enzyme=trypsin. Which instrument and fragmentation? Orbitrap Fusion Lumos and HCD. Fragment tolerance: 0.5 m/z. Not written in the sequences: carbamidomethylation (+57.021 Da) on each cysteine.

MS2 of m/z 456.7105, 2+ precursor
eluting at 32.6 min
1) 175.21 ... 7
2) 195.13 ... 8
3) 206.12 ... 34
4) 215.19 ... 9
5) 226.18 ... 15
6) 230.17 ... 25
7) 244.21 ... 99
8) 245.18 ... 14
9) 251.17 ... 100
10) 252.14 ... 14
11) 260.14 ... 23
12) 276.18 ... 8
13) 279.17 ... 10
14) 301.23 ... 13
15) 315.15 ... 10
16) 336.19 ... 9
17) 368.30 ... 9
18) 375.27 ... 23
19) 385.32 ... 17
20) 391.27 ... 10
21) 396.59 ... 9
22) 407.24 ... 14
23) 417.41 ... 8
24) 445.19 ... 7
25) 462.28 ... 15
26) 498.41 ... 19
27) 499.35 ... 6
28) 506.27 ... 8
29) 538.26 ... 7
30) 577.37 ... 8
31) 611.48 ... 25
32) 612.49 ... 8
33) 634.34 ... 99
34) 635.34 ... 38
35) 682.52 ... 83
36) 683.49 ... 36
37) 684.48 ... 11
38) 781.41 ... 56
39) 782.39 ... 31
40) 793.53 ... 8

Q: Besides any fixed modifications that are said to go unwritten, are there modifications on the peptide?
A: No reportable modification.

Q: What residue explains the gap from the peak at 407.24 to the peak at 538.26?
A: They sit 131.02 apart, and that matches methionine (M) (residue mass 131.04).

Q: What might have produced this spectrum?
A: MFGAMMPK
Confidence in the match: high

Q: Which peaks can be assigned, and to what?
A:
226.18 → y2-H2O
244.21 → y2
251.17 → a2
279.17 → b2
336.19 → b3
375.27 → y3
391.27 → y7²⁺
407.24 → b4
506.27 → y4
538.26 → b5
577.37 → y5
634.34 → y6
635.34 → y6 isotope
781.41 → y7
782.39 → y7 isotope

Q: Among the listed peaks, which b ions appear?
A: b2, b3, b4 and b5.